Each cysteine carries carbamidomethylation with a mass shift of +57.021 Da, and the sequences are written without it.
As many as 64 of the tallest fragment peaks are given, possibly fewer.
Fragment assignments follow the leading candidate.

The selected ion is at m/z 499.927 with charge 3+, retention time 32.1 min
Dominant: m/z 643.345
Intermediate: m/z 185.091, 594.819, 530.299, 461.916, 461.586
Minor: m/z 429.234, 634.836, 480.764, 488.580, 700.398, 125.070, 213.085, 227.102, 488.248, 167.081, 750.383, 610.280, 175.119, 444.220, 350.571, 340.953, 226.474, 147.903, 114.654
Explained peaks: 175.119 = y1 +R, 480.764 = y8++, 530.299 = y9++ +V, 594.819 = y10++ +E, 643.345 = y11++ +P, 429.234 = y11+++, 461.586 = y12+++ +P, 213.085 = b2 +DP, 634.836 = y11-NH3++, 185.091 = a2, 227.102 = int. PE, 461.916 = y12+++ 13C
ID: DPPEVSLREATQR, 0.90
Theoretical neutral mass: 1496.7583 Da | Explained intensity: 81% | Backbone bonds with an ion: 6 of 12 | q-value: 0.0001 | Residues the ladder does not order: S6-Q12

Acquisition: Organism(s): Homo sapiens. Recorded for this sample: strain: HAP1; material: cells; genotype: ADO knockout, transfected with JUNB-FLAG plasmid; health: chronic myelogenous leukemia derived cell line; treatment: non-targeting control siRNA; dose: 25 nM siRNA; medium: IMDM; extract: JUNB-FLAG immunoprecipitation (Flag-Trap), Arg-C digest. Precursors were fragmented using HCD; instrument: Orbitrap Eclipse.